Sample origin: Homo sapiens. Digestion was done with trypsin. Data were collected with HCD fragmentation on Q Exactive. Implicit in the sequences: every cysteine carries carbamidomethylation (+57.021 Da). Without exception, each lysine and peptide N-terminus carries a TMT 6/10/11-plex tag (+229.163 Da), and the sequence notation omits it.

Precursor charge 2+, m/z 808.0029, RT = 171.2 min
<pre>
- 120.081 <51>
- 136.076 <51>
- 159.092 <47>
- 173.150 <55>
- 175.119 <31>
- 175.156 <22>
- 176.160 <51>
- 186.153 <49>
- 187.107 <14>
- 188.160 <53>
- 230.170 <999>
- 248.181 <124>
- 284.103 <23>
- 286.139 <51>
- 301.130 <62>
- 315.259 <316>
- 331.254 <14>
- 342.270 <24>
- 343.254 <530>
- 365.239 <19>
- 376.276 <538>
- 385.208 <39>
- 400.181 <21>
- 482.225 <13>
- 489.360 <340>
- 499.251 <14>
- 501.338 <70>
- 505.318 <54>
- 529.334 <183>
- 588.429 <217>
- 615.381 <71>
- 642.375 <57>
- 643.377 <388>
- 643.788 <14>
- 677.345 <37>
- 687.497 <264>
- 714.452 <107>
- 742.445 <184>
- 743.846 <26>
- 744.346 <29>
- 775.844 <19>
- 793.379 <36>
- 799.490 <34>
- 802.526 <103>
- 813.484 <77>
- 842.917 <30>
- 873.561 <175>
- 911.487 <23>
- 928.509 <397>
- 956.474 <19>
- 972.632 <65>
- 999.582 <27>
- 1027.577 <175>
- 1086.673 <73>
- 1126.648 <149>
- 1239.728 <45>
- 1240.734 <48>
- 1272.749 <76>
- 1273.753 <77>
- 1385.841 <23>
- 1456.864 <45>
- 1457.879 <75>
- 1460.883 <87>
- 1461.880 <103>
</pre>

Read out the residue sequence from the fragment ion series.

The precursor at m/z 808.0029, charge 2+, has a neutral mass of 1613.991 Da.

y ladder from the C-terminus, baseline water + proton = 19.018:
y1 376.276: +357.258 = K(+229.16)
y2 489.360: +113.084 = L/I
y3 588.429: +99.069 = V
y4 687.497: +99.068 = V
y5 802.526: +115.029 = D
y6 873.561: +71.035 = A
y7 972.632: +99.071 = V
y8 1086.673: +114.041 = N
y9 1272.749: +186.076 = W
The last y ion falls 342.25 short of MH+, which corresponds to L/I with the terminal +229.16

b-ion series, N-terminus onward, starting at 1.007 (a proton):
b1 343.254: +342.247 = L/I with the terminal +229.16
b2 529.334: +186.080 = W
b3 643.377: +114.043 = N
b4 742.445: +99.068 = V
b5 813.484: +71.039 = A
b6 928.509: +115.025 = D
b7 1027.577: +99.068 = V
b8 1126.648: +99.071 = V
b9 1239.728: +113.080 = L/I
Final b -> MH+ less water: 357.26 = K(+229.16)

The peptide assignment is LWNVADVVIK, for which the calculated mass is 1613.991 Da. The masses do not tell L from I, so that choice is not read from the ladders.

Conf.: 99%
Assignments:
  159.09 imm. W
  230.17 intact tag
  286.14 int(VAD)
  301.13 int(WN)
  315.26 a1
  343.25 b1
  376.28 y1
  385.21 int(VADV)
  400.18 int(NVAD)
  489.36 y2
  501.34 a2
  529.33 b2
  588.43 y3
  615.38 a3
  643.38 b3
  687.50 y4
  714.45 a4
  742.45 b4
  799.49 parent-NH3++
  802.53 y5
  813.48 b5
  873.56 y6
  911.49 b6-NH3
  928.51 b6
  972.63 y7
  999.58 a7
  1027.58 b7
  1086.67 y8
  1126.65 b8
  1239.73 b9
  1240.73 b9 isotope
  1272.75 y9
  1273.75 y9 isotope